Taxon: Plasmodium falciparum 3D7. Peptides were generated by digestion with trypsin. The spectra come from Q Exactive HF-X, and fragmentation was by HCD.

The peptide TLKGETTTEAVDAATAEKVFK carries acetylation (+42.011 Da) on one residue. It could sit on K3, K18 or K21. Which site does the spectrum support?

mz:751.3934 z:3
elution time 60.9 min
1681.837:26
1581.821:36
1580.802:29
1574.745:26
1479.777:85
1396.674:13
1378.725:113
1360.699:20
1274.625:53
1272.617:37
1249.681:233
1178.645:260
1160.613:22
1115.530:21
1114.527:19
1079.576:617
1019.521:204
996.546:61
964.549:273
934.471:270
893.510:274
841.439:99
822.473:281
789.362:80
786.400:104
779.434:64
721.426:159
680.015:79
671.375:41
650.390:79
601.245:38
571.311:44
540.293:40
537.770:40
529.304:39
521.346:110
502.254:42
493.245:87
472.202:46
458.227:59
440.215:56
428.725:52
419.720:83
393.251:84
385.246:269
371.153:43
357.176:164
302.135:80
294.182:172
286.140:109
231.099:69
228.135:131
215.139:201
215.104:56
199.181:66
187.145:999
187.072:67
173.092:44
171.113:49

K3 is the modified position, so the peptide reads TLK(ac)GETTTEAVDAATAEKVFK. Ion(s) y7 at 822.473, y8 at 893.510 and y10 at 1079.576: match for K3, no match for K18. It is K3, and not K21, that fits y7 at 822.473, y8 at 893.510 and y10 at 1079.576.

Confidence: 90%
Peaks accounted for:
mz,ion
171.113,int(AV)
173.092,int(AT)
187.072,int(GE)
187.145,a2
215.104,int(VD)
215.139,b2
228.135,int(K(ac)G)
231.099,int(ET)
286.140,int(AVD)
294.182,y2
302.135,int(TEA)
357.176,int(K(ac)GE)
385.246,b3
393.251,y3
428.725,b8-H2O++
458.227,int(K(ac)GET)
493.245,b9-H2O++
502.254,b9++
521.346,y4
537.770,b10++
540.293,y10++
571.311,b5
650.390,y5
680.015,y19+++
721.426,y6
822.473,y7
841.439,y16++
893.510,y8
934.471,y18++
964.549,y9
1019.521,y19++
1079.576,y10
1178.645,y11
1249.681,y12
1378.725,y13
1479.777,y14